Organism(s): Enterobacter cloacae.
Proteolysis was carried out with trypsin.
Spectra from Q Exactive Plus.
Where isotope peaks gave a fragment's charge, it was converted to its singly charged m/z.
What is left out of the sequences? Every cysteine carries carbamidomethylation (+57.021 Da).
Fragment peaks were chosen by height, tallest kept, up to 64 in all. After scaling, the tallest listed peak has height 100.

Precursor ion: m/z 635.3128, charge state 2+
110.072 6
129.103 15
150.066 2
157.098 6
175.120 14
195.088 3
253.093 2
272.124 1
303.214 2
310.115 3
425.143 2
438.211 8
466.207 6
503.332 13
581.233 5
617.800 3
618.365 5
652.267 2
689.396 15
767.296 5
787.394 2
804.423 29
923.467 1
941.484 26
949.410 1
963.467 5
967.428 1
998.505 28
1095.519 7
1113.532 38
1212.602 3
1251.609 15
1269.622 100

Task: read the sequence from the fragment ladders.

The precursor ion (m/z 635.3128, charge 2+) has a neutral mass of 1268.611 Da.

y fragments, read from the C-terminus, starting with one water and one proton (19.018):
y1 175.120: +156.102 = R
y2 303.214: +128.094 = K
y4 503.332: +200.118 = a mass that would fit L/I + S, or T + V
y ion 689.396: +186.064 = a mass that would fit W, or A + D, or E + G
y ion 804.423: +115.027 = D
y ion 941.484: +137.061 = H
y ion 998.505: +57.021 = G
y ion 1113.532: +115.027 = D
y ion 1212.602: +99.070 = V
How far from the last y ion to MH+? 57.02 = G

b series from the N-terminal end, starting value H+ (1.007):
b ion 157.098: +156.091 = a mass that would fit R, or G + V
b ion 272.124: +115.026 = D
b ion 466.207: +194.083 = a mass that would fit G + H
b ion 581.233: +115.026 = D
b ion 652.267: +71.034 = A
b ion 767.296: +115.029 = D
b ion 1095.519: +328.223 = an open gap
Remainder from the last b ion to MH+ minus water: 156.09 = R

From these steps alone: GVDGHDAD<200.118>KR.

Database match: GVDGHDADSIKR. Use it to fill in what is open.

200.118 Da is SI, whose residues add up to 200.116.
Total: 1268.611 Da calculated, 1268.611 Da from the precursor.

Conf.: 99%
Peak identities:
110.072 → immonium H
129.103 → a2
157.098 → b2
175.120 → y1
195.088 → internal GH
253.093 → internal HD
272.124 → b3
303.214 → y2
310.115 → internal DGH
425.143 → internal DGHD
438.211 → a5
466.207 → b5
503.332 → y4
581.233 → b6
652.267 → b7
689.396 → y6
767.296 → b8
787.394 → y7-NH3
804.423 → y7
923.467 → y8-H2O
941.484 → y8
949.410 → b10-H2O
998.505 → y9
1095.519 → b11
1113.532 → y10
1212.602 → y11
1269.622 → parent